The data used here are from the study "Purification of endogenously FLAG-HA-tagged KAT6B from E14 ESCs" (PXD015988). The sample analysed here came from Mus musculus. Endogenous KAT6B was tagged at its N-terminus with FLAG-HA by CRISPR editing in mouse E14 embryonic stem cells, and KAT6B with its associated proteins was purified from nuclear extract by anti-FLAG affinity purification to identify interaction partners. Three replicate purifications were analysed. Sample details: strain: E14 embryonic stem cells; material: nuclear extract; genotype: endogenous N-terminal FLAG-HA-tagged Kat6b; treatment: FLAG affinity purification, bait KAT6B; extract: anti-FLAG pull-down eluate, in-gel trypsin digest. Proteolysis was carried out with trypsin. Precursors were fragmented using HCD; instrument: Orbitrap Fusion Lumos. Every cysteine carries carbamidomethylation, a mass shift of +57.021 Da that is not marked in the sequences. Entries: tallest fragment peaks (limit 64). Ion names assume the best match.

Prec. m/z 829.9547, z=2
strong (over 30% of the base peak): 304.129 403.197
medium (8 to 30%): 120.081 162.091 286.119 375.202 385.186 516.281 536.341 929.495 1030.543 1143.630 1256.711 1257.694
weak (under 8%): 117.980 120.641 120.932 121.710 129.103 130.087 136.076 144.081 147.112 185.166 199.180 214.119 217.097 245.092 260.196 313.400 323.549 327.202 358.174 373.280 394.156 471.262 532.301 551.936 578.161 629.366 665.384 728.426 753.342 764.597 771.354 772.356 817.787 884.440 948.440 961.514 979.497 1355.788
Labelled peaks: 120.081: imm F, 129.103: y1-H2O, 130.087: y1-NH3, 136.076: imm Y, 147.112: y1, 162.091: a1, 214.119: int(NV), 260.196: y2, 286.119: b2-H2O, 304.129: b2, 327.202: int(NVL), 373.280: y3, 375.202: a3, 385.186: b3-H2O, 403.197: b3, 516.281: b4, 536.341: y4, 629.366: b5, 665.384: y5, 929.495: y7, 1030.543: y8, 1143.630: y9, 1256.711: y10, 1355.788: y11
Suggested sequence: (ac)-FNVLLTTYEYIIK
Match probability: 85%
Could also be: anything else, 15%
Molecular formula: C81H123N15O22
Calculated mass: 1657.8967 Da
Precursor mass error: -1.1 ppm
Bonds covered: 10 of 12
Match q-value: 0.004
Stretches of unproven order: F1-N2, T7-Y8